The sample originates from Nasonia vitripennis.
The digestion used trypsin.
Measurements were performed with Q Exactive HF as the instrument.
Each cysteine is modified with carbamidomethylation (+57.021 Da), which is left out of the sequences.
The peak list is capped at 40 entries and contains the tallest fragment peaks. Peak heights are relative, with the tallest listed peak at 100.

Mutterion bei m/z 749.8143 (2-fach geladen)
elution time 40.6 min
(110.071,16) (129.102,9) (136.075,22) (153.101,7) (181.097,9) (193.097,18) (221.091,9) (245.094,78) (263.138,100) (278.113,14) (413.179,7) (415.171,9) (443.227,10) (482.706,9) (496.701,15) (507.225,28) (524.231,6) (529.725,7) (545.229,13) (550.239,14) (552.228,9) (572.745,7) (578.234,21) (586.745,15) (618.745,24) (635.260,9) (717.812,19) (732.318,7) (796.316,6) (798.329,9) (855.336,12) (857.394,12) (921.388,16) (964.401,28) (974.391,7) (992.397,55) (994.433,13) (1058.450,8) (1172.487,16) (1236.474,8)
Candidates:
1. GYGYHGYGHPM[Oxidation]PF, probability 0.99
Elemental formula: C71H87N17O18S
Monoisotopic mass: 1497.6136 Da
Share of listed intensity explained: 84%
Bonds covered: 9 of 12
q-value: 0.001
Protein match: Uncharacterized protein (100118531, A0A7M6UVR8)
Position in protein: 187-199
Neutral mass: 1497.614 Da
Fragment annotation:
- 110.071: imm. H
- 136.075: imm. Y
- 193.097: a_2
- 221.091: b_2
- 245.094: int PM[Oxidation]
- 263.138: y_2
- 278.113: b_3
- 415.171: int GYHG
- 443.227: y_4-64
- 496.701: b_9^2
- 507.225: y_4
- 529.725: y_9^2
- 545.229: b_10^2
- 550.239: a_5
- 578.234: b_5
- 618.745: b_11^2
- 635.260: b_6
- 717.812: parent-64^2
- 855.336: b_8
- 857.394: y_8-64
- 921.388: y_8
- 964.401: a_9
- 974.391: b_9-18
- 992.397: b_9
- 1058.450: y_9
- 1172.487: b_11-64
- 1236.474: b_11